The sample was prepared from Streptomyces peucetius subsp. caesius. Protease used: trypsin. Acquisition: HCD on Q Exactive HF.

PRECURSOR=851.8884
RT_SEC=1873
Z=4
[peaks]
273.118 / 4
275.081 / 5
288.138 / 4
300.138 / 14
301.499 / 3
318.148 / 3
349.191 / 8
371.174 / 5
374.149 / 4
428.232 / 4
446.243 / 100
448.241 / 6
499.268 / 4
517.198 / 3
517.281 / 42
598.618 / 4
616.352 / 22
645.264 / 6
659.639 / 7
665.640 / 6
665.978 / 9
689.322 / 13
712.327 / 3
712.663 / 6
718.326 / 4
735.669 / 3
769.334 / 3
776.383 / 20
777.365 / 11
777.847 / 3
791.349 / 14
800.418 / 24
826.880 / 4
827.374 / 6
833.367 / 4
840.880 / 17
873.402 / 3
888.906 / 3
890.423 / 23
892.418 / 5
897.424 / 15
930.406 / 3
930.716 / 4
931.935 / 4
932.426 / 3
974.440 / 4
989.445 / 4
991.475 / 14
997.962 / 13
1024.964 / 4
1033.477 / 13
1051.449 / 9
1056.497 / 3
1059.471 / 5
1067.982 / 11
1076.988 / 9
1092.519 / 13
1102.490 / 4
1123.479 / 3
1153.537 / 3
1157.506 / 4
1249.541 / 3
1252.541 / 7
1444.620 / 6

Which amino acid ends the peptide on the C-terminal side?
Lysine [K].

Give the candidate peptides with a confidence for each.
1. MGVNQDKYDAANHHVISNASC[Carbamidomethyl]TTNC[Carbamidomethyl]VAPMAK [99%]

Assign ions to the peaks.
ion	m/z
SNA internal	273.118
NC[Carbamidomethyl] internal	275.081
b3	288.138
APM internal	300.138
y3	349.191
APMA internal	371.174
NC[Carbamidomethyl]V internal	374.149
y4-18	428.232
y4	446.243
y5	517.281
b16(3+)	598.618
y6	616.352
b6	645.264
b18(3+)	665.640
b18(3+)+i	665.978
b19(3+)	689.322
b20(3+)	718.326
y7	776.383
b14(2+)	791.349
b15(2+)	840.880
y8-17	873.402
b16-17(2+)	888.906
y8	890.423
b16(2+)	897.424
b25(3+)	930.406
b17-18(2+)	931.935
b17-17(2+)	932.426
y9-17	974.440
b18-17(2+)	989.445
y9	991.475
b18(2+)	997.962
b19-17(2+)	1024.964
b19(2+)	1033.477
b9	1051.449
b20-18(2+)	1067.982
b20(2+)	1076.988
y10	1092.519
b23-17(2+)	1249.541
y11	1252.541
b13	1444.620

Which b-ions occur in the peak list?
b3, b6, b9, b13, b14, b15, b16, b18, b19, b20 and b25.

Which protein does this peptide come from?
Type I glyceraldehyde-3-phosphate dehydrogenase (gap, A0ABY6I3E6), residues 133 to 163.

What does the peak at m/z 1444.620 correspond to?
Identity of m/z 1444.620: b13 - the first 13 residues (MGVNQDKYDAANH), charge 1+.